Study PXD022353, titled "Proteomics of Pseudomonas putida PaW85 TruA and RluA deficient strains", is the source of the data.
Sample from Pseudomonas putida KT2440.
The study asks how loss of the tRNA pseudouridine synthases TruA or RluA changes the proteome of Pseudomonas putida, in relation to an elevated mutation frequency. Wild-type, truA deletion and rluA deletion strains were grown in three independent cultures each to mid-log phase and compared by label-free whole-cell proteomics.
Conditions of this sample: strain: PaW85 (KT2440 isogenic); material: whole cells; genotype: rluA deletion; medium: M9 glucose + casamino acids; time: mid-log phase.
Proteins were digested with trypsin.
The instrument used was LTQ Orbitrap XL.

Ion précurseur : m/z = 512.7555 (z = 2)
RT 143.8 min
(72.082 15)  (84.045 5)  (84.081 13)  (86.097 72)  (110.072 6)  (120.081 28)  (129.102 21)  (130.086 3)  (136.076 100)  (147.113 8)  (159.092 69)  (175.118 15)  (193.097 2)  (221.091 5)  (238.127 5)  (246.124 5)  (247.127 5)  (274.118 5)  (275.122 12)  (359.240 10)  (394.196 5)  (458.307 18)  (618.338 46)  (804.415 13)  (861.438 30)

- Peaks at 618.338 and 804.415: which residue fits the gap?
  For a gap of 186.077, the match is tryptophan (W), with residue mass 186.079.

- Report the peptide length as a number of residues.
  Number of residues: 8.

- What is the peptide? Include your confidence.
  YGWC(+57.02)VAIR
How sure: 99%
Lower-ranked matches: none

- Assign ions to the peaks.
  imm V 72.08, imm L/I 86.10, imm Y 136.08, imm W 159.09, y1 175.12, a2 193.10, b2 221.09, y3 359.24, y6-NH3++ 394.20, y4 458.31, y5 618.34, y6 804.42, y7 861.44

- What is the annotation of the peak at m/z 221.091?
  Ion b2 is the peak at m/z 221.091: the first 2 residues (YG), charge 1+.